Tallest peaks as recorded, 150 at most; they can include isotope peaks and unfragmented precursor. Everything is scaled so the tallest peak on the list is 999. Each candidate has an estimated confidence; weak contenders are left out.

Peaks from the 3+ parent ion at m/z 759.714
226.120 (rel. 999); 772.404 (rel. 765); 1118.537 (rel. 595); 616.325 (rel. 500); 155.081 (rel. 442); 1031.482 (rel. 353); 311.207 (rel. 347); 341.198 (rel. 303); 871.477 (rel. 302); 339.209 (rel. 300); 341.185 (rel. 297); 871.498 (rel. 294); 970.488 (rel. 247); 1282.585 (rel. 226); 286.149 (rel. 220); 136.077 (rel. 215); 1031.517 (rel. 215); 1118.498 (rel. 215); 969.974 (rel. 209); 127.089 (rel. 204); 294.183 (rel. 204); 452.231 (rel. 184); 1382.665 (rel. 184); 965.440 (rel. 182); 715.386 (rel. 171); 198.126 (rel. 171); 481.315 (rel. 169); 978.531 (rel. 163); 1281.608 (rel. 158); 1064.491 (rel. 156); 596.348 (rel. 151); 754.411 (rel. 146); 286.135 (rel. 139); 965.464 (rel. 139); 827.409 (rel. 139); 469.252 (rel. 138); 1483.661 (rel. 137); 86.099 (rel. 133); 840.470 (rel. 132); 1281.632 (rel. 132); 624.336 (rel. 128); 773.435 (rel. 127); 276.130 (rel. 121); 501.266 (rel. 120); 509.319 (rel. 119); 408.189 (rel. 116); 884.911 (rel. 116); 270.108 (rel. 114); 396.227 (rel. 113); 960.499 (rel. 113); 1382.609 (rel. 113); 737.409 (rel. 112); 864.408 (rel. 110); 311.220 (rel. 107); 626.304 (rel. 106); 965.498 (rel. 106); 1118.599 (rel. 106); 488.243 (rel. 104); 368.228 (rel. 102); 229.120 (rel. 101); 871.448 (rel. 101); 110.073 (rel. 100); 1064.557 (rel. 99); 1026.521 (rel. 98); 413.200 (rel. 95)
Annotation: 226.120 = b3, 772.404 = y7, 1118.537 = y10, 616.325 = y5, 155.081 = b2, 311.207 = a4, 341.198 = y3, 871.477 = y8, 339.209 = b4, 136.077 = imm Y, 1031.517 = y9, 969.974 = y18++, 127.089 = a2, 452.231 = y4-NH3, 1382.665 = y12, 715.386 = y6, 198.126 = a3, 481.315 = a6, 978.531 = b11-H2O, 1281.608 = y11, 827.409 = y15++, 469.252 = y4, 86.099 = imm L/I, 624.336 = b7, 509.319 = b6, 884.911 = y16++, 396.227 = b5, 737.409 = b8, 368.228 = a5, 229.120 = int(ID), 110.073 = imm H, 1026.521 = y19++
Possible sequences:
1. GPAIGIDLGTTYSC[Carbamidomethyl]VGVFQHGK (confidence 0.99)
Mods: carbamidomethylation on C14 | Calculated mass: 2276.1260 Da | Intensity explained: 61% | Bonds covered: 17 of 21 | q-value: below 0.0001 | Protein: Heat shock-related 70 kDa protein 2 (HSPA2, P54652) | Residues: 5-26 | Taxon: Homo sapiens | Order not shown by the fragments: G1-P2, G9-T10, H20-K22

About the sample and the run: Species sampled: Homo sapiens. Experimental condition: material: induced pluripotent stem cells; strain: 32R1-P32. Proteins were subjected to digestion with trypsin. Spectra were acquired on TripleTOF 5600.